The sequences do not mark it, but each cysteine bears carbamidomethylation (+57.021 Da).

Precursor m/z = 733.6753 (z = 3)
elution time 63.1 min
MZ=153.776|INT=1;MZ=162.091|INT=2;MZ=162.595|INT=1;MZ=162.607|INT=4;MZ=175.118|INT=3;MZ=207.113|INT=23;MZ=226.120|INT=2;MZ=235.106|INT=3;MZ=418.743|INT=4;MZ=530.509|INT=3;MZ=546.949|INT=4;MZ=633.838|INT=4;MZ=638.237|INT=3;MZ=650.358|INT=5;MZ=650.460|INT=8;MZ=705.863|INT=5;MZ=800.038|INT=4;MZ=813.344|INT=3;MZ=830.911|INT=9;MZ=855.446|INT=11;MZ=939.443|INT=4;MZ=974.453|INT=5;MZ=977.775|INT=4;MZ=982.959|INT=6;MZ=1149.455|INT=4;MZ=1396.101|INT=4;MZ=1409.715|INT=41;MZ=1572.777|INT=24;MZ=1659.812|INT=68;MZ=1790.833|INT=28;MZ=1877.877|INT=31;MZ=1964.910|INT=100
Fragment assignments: 175.118 is y1, 1409.715 is y13, 1572.777 is y14, 1659.812 is y15, 1790.833 is y16, 1877.877 is y17, 939.443 is y17^2, 1964.910 is y18, 982.959 is y18^2, 235.106 is b2, 974.453 is y18-17^2, 207.113 is a2
Putative peptide: SFSSMSYSGPSVSRQSYSVR
Match probability: 0.90
Modified residues: none
Chemical formula: C93H143N27O33S
Calculated monoisotopic mass: 2198.0062 Da
Precursor mass error: -1.0 ppm
Intensity explained: 80%
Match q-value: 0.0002
Residues the ladder does not order: S1-F2, S8-V19

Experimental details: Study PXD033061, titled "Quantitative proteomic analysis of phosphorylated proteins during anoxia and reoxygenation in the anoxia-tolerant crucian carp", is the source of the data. The sample derives from Carassius carassius. Recorded for this sample: material: brain; extract: phosphopeptides (TiO2 enrichment). Protease for the digest: trypsin. Which instrument? Q Exactive.